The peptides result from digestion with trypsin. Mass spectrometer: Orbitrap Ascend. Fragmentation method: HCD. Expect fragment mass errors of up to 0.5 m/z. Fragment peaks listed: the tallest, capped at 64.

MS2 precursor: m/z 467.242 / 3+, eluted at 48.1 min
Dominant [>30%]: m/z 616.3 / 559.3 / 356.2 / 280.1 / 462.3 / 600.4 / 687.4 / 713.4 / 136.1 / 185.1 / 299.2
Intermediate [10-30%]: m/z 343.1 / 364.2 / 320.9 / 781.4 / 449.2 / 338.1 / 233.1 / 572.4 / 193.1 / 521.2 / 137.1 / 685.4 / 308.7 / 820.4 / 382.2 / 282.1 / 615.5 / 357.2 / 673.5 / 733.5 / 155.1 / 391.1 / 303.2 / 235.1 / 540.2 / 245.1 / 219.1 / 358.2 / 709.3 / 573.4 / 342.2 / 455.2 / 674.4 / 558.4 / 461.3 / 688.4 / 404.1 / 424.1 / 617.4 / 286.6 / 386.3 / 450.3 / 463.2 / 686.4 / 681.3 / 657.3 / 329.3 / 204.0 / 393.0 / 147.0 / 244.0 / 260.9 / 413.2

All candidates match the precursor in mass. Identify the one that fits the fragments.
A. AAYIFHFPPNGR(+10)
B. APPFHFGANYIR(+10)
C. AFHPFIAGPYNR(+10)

AFHPFIAGPYNR(+10) (C).

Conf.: 0.99
Annotated peaks:
- 185.1: y1
- 299.2: y2
- 462.3: y3
- 559.3: y4
- 280.1: y4++
- 616.3: y5
- 687.4: y6
- 219.1: b2
- 356.2: b3
- 600.4: b5
- 713.4: b6
- 393.0: b7++
- 572.4: a5
- 136.1: imm(Y)
- 463.2: y3 iso1
- 617.4: y5 iso1
- 688.4: y6 iso1